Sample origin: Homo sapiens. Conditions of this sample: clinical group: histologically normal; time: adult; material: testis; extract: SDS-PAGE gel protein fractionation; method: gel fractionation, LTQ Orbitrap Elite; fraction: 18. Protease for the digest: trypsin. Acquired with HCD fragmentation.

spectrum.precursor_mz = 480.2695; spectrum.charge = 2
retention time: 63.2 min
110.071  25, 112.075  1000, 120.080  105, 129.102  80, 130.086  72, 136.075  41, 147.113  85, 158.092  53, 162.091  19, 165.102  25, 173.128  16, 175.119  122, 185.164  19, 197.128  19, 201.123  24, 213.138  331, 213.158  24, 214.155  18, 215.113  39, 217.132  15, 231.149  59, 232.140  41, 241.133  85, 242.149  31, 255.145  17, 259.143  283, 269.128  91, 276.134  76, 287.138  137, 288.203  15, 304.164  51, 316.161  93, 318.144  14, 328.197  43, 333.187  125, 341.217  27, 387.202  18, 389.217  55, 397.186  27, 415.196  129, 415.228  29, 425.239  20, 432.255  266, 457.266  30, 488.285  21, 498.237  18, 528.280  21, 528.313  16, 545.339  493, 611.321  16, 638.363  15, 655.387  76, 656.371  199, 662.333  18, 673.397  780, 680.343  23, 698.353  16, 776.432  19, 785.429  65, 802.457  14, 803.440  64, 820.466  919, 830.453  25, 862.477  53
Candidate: (ac)-PFQLVTGR - 99%
Calculated mass: 958.5236 Da
Mass error: +0.9 ppm
Share of listed intensity explained: 81%
Protein match: Alcohol dehydrogenase class-3 (ADH5, P11766)
Position in protein: 305-312
Organism: Homo sapiens
Precursor neutral mass: 958.524 Da
Order not shown by the fragments: none
Labelled peaks:
112.075,a1+
120.080,Imm-F
158.092,y1-NH3+
173.128,VT-CO internal
175.119,y1+
185.164,LV-CO internal
201.123,VT internal
213.158,LV internal
214.155,QL-CO internal
215.113,y2-NH3+
232.140,y2+
242.149,QL internal
259.143,a2+
269.128,b2-H2O+
276.134,FQ internal
287.138,b2+
316.161,y3-NH3+
328.197,y6-H2O++
333.187,y3+
341.217,QLV internal
387.202,a3+
389.217,FQL internal
397.186,b3-H2O+
415.196,b3+
415.228,y4-NH3+
432.255,y4+
488.285,FQLV internal
528.280,b4+
528.313,y5-NH3+
545.339,y5+
655.387,y6-H2O+
656.371,y6-NH3+
673.397,y6+
802.457,y7-H2O+
803.440,y7-NH3+
820.466,y7+